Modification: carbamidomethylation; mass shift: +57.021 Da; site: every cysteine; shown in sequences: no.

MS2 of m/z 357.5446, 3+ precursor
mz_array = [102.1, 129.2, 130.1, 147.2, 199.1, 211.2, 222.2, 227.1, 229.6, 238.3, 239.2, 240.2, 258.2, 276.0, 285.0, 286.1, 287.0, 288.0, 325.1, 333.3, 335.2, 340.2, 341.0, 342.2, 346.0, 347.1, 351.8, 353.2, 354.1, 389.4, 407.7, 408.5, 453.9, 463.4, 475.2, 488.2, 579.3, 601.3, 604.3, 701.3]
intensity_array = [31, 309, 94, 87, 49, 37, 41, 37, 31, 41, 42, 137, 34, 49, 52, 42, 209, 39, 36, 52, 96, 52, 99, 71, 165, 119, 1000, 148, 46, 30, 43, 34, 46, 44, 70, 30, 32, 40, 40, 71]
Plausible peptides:
1. QKLPEKAEK [0.99]
Elemental formula: C47H83N13O15 | Theoretical neutral mass: 1069.6132 Da | Error: -1.1 ppm | Intensity explained: 34% | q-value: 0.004 | Residues the ladder does not order: Q1-K2
Ion assignments: b2++ (129.2), y1 (147.2), y4++ (238.3), b2-H2O (239.2), b2-NH3 (240.2), y2-H2O (258.2), y2 (276.0), y3 (347.1), b3-NH3 (353.2), b3-NH3 isotope (354.1), y7++ (407.7), y4 (475.2), b5-NH3 (579.3), y5 (604.3), y6 (701.3)

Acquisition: The digesting enzyme was trypsin. Peptide fragmentation: HCD. The fragment scans are low resolution (about ±0.5 m/z).